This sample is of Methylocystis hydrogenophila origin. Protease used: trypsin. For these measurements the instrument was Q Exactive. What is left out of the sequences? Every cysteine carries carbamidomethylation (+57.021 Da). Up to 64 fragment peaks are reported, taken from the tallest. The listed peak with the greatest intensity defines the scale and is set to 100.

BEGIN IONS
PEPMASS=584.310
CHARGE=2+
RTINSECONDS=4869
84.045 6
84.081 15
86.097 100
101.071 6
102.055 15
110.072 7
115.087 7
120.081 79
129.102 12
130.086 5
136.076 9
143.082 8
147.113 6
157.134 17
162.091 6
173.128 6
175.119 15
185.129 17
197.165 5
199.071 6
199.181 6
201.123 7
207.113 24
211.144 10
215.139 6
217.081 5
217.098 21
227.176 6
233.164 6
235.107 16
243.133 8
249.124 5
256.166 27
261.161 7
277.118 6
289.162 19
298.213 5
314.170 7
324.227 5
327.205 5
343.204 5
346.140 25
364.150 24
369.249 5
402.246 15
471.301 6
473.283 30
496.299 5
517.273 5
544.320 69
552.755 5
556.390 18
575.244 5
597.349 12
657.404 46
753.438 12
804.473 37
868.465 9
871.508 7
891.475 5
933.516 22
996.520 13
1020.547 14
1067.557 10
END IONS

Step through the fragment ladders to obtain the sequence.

Given a precursor m/z of 584.310 and a charge of 2+, the neutral mass equals 1166.605 Da.

y series | from C-terminus | start H2O + H+ (19.018):
y1 175.119: +156.101 = R
y 289.162: +114.043 = possibly N, or G + G
y 402.246: +113.084 = L/I
y 473.283: +71.037 = A
y 544.320: +71.037 = A
y 657.404: +113.084 = L/I
y 804.473: +147.069 = F
y 933.516: +129.043 = E
y 1020.547: +87.031 = S
The last y ion falls 147.07 short of MH+, which corresponds to F

b series read N-terminus first; origin at a proton (1.007):
b2 235.107: +234.100 = a mass that would fit A + Y, or F + S, or H + P
b3 364.150: +129.043 = E

These singly charged ions give only part of the sequence: FSEFLAAL[114.043]R. L = Leu or Ile.

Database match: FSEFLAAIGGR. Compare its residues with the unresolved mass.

- GG: calculated 114.043, observed 114.043
Its calculated mass is 1166.608 Da, and the precursor gives 1166.605.

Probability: 99%
Fragment matches: imm. L/I = 86.10; imm. F = 120.08; y6 = 544.32; y7 = 657.40; y8 = 804.47; y5 = 473.28; b3-H2O = 346.14; b3 = 364.15; a2 = 207.11; y9 = 933.52; b2-H2O = 217.10; y3 = 289.16; internal LA-CO = 157.13; internal LA = 185.13; b2 = 235.11; y1 = 175.12; imm. E = 102.06; y4 = 402.25; y10 = 1020.55; internal FL = 261.16; imm. E-H2O = 84.05; internal EF = 277.12; internal FL-CO = 233.16; internal SE-H2O = 199.07; internal EF-CO = 249.12; internal SE = 217.08
Likely also present: AALLAIEAGADGVTAHLR (3+), giving b2 = 143.08; b3 = 256.17; b4 = 369.25; y4 = 496.30; y5 = 597.35; y7 = 753.44; y8 = 868.47; y10 = 996.52; y11 = 1067.56